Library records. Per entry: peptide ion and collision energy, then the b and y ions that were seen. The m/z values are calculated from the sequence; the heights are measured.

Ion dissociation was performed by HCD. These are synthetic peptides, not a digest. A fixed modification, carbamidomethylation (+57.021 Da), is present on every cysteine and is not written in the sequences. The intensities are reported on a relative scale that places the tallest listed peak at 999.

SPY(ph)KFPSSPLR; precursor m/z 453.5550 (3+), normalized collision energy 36
175.119 470 y1
185.092 170 b2
193.132 160 y3++
236.648 10 y4++
288.203 150 y2
328.690 180 y6++
352.146 10 b5++
385.256 789 y3
400.673 60 b6++
428.122 60 b3
472.288 649 y4
556.217 160 b4
559.320 999 y5
587.786 80 y9++
636.313 60 y10++
656.373 889 y6
703.285 200 b5
803.441 240 y7
931.536 70 y8

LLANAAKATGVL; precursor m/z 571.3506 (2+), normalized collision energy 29
132.102 370 y1
227.175 999 b2
231.170 80 y2
288.192 20 y3
298.213 180 b3
389.239 20 y4
412.255 90 b4
422.748 10 y9++
427.758 10 b9++
456.269 110 b10++
458.267 30 y10++
460.277 20 y5
483.293 130 b5
505.803 30 b11++
554.330 70 b6
588.372 140 y6
659.409 320 y7
682.425 20 b7
730.446 220 y8
753.462 60 b8
844.489 360 y9
854.509 60 b9
911.531 300 b10
915.526 899 y10
1010.599 140 b11
1028.610 80 y11

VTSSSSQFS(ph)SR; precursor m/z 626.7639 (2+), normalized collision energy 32
175.119 100 y1
201.123 999 b2
262.151 430 y2
288.155 30 b3
352.642 20 y5++
375.187 30 b4
396.158 50 y6++
429.149 180 y3
439.674 40 y7++
483.190 20 y8++
526.706 20 y9++
576.218 130 y4
577.230 90 y10++
677.310 30 b7
704.276 40 y5
791.308 360 y6
878.340 310 y7
965.372 310 y8
1052.404 719 y9
1153.452 130 y10

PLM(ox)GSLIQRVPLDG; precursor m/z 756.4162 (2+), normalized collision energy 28
191.066 30 y2
211.144 569 b2
304.150 30 y3
358.180 410 b3
401.203 999 y4
415.201 70 b4
500.271 100 y5
502.233 100 b5
506.784 130 b9++
556.318 340 b10++
604.845 140 b11++
615.317 90 b6
651.348 60 y12++
656.373 190 y6
661.387 280 b12++
707.890 60 y13++
718.900 410 b13++
728.401 100 b7
784.431 300 y7
856.460 40 b8
897.515 250 y8
1010.599 140 y9
1012.561 70 b9
1097.631 90 y10
1111.629 480 b10
1154.653 330 y11
1301.688 230 y12
1414.772 30 y13

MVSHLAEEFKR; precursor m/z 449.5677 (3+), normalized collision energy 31
175.119 250 y1
225.645 120 y3++
231.116 130 b2
284.649 10 b5++
303.214 90 y2
320.168 50 b6++
354.687 10 y5++
390.206 60 y6++
446.748 80 y7++
450.282 210 y3
455.207 50 b4
515.277 500 y8++
558.793 659 y9++
568.291 30 b5
579.325 250 y4
608.328 300 y10++
639.328 50 b6
708.367 340 y5
768.371 30 b7
779.405 999 y6
892.489 839 y7
1029.548 20 y8

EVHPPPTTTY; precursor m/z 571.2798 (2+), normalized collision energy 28
182.081 999 y1
229.118 20 b2
283.129 969 y2
329.171 20 b6++
366.177 370 b3
379.695 30 b7++
384.177 70 y3
430.219 30 b8++
463.230 250 b4
480.743 40 b9++
560.283 80 b5
582.277 40 y5
657.336 40 b6
679.330 30 y6
758.383 350 b7
776.383 110 y7
859.431 440 b8
913.441 50 y8
960.479 420 b9